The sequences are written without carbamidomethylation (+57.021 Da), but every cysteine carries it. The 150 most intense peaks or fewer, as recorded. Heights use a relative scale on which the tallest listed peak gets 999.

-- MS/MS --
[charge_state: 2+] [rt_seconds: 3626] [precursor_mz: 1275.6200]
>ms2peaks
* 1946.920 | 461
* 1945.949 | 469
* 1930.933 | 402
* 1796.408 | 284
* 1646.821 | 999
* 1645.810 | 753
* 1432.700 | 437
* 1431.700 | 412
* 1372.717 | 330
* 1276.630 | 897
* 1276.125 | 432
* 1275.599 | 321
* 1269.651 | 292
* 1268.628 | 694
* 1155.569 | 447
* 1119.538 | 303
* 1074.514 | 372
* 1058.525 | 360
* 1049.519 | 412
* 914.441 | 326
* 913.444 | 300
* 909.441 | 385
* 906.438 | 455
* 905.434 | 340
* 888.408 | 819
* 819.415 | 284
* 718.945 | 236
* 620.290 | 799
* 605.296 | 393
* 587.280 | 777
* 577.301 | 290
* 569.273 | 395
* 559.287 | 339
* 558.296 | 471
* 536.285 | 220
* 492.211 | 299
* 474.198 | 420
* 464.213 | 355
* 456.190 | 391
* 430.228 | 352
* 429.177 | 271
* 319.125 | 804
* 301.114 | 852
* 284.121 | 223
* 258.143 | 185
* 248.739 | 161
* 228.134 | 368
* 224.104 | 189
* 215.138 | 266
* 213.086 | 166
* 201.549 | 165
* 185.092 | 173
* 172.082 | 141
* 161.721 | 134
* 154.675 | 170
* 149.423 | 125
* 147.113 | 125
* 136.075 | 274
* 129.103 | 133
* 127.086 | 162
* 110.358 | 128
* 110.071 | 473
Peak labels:
- 319.13: y3 +QGD
- 620.29: y6 +TTV
- 1155.57: y11
- 1431.70: y13 +YL
- 1645.81: y15 +DV
- 1945.95: y18 +SNV
- 492.21: b5
- 605.30: b6 +L
- 905.43: b9 +SNV
- 1119.54: b11 +DV
- 909.44: b17²⁺
- 1930.93: b18 +I
- 301.11: y3-H2O
- 224.10: b3-H2O
- 474.20: b5-H2O
- 587.28: b6-H2O
- 888.41: b9-NH3
- 1058.53: b20-NH3²⁺
- 127.09: a2
- 464.21: a5
- 577.30: a6
- 185.09: internal PS
- 215.14: internal IT
- 228.13: internal VQ
- 430.23: internal TTVQ
- 110.07: imm(H)
- 136.08: imm(Y)
- 1432.70: y13 iso1
- 1646.82: y15 iso1
Ranked matches: {"GPSSYLSNVDVYLDGHLITTVQGD": "fairly confident"}
Elemental formula: C112H172N28O40
Monoisotopic mass: 2549.2286 Da
Error: -1.2 ppm
Taxon: Homo sapiens
Observed mass: 2549.225 Da

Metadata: The analysed material came from Homo sapiens. Spectra were acquired by HCD fragmentation.